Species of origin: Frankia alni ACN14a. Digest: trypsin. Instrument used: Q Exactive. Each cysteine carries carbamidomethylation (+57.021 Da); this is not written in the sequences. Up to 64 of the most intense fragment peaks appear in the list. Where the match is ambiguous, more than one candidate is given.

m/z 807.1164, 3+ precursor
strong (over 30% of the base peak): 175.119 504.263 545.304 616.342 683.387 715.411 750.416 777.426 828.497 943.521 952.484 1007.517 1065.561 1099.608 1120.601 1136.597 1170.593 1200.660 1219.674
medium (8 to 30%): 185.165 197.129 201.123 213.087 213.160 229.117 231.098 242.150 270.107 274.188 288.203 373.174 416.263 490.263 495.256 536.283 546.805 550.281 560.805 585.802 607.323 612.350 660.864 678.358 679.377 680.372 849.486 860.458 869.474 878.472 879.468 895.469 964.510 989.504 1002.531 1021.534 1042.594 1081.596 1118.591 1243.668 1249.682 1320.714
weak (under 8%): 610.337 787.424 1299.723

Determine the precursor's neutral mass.
Using (m/z − 1.00728) × 3, the mass is 2418.327 Da.

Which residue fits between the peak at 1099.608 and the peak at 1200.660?
They sit 101.052 apart, and that matches threonine (T) (residue mass 101.048).

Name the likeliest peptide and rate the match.
#1 LQVEHAVTELVTGVDLVAEQIR: 90%

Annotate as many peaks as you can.
175.119 y1, 185.165 int LV-CO, 201.123 int VT, 213.087 int TE-H2O, 213.160 int LV, 229.117 int VE, 231.098 int TE, 242.150 b2, 288.203 y2, 373.174 int TGVD, 416.263 y3, 495.256 b9-H2O++, 504.263 b9++, 545.304 y4, 560.805 b10++, 607.323 b5, 610.337 b11++, 616.342 y5, 660.864 b12++, 678.358 b6, 680.372 b13-H2O++, 715.411 y6, 777.426 b7, 787.424 b15-H2O++, 828.497 y7, 860.458 b8-H2O, 878.472 b8, 879.468 b8 isotope, 943.521 y8, 989.504 b9-H2O, 1002.531 b19++, 1007.517 b9, 1042.594 y9, 1081.596 y10-H2O, 1099.608 y10, 1120.601 b10, 1200.660 y11, 1219.674 b11, 1299.723 y12, 1320.714 b12

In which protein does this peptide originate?
Biotin-dependent 3-methylcrotonyl-coenzyme A carboxylase alpha1 subunit (accC, Q0RN96), residues 335 to 356.

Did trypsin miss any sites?
No site was missed.

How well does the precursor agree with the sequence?
A theoretical m/z of 807.1112 puts the error at +6.4 ppm.

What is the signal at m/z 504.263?
Peak at m/z 504.263, assigned b9++: the first 9 residues (LQVEHAVTE), charge 2+.